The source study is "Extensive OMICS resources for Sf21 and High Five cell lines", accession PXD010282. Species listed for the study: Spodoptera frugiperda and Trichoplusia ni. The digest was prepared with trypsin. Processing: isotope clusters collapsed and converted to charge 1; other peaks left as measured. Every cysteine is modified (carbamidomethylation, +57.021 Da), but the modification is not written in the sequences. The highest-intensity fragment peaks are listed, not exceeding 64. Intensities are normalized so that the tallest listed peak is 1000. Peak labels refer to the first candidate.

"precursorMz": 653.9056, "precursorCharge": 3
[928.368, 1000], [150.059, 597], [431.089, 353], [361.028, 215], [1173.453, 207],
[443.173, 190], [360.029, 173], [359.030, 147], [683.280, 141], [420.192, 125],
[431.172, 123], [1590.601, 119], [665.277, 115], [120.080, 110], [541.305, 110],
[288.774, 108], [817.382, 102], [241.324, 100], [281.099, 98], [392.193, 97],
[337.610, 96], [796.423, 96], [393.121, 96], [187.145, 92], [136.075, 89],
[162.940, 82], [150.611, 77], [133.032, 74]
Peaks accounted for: 150.059: y1, 281.099: y2, 420.192: b4-H2O, 665.277: b7-H2O, 683.280: b7, 928.368: b10, 1173.453: b13
Match: EPNPMGGMGGMGGMGGM[Oxidation]GGMM
Estimated probability: 50%
Competing matches: EPNPMGGMGGMGGM[Oxidation]GGMGGMM 35%; another sequence or form 15%
From protein: Heat shock protein 60 (LOC113503680, A0A7E5WLA2) | Measured neutral mass: 1958.695 Da